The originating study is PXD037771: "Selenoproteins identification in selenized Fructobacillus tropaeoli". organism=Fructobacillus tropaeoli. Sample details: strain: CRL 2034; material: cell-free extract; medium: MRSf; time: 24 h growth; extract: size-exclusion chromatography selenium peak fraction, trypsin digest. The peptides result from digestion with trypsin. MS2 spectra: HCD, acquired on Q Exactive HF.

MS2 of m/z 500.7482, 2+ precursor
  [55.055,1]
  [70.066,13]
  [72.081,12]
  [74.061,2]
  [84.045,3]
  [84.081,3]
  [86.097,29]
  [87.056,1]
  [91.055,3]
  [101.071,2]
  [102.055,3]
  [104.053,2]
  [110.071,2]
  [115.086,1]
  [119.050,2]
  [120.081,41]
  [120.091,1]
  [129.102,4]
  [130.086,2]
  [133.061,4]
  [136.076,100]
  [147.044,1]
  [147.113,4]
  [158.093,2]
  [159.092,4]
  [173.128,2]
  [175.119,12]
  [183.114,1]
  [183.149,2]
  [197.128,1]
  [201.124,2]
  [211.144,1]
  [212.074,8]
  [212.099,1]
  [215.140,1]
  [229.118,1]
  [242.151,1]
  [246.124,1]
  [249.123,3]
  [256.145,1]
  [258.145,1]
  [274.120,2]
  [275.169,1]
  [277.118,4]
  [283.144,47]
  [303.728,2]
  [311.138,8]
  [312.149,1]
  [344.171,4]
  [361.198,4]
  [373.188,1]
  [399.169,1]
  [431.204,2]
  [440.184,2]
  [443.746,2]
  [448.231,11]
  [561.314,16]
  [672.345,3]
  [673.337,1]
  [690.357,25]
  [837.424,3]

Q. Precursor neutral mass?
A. 999.482 Da, where the mass equals 2 times (m/z − 1.00728).

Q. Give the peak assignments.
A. 175.12 -> y1 +R | 361.20 -> y2 +W | 448.23 -> y3 +S | 561.31 -> y4 +L | 690.36 -> y5 +E | 837.42 -> y6 +F | 311.14 -> b2 +YF | 440.18 -> b3 +E | 158.09 -> y1-NH3 | 344.17 -> y2-NH3 | 431.20 -> y3-NH3 | 672.35 -> y5-H2O | 673.34 -> y5-NH3 | 283.14 -> a2 | 173.13 -> internal LS-CO | 183.11 -> internal LS-H2O | 201.12 -> internal LS | 246.12 -> internal SW-CO | 249.12 -> internal FE-CO | 274.12 -> internal SW | 277.12 -> internal FE | 84.05 -> immonium E-H2O | 86.10 -> immonium L/I | 102.06 -> immonium E | 120.08 -> immonium F | 136.08 -> immonium Y | 159.09 -> immonium W

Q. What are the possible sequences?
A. {"YFELSWR": "confident"}

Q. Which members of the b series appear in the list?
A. b2 and b3.

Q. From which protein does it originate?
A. Conserved membrane protein (map, A0A3F3H0X8), residues 8 to 14.

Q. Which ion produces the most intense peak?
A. At m/z 136.076: immonium Y, corresponding to the immonium ion of tyrosine.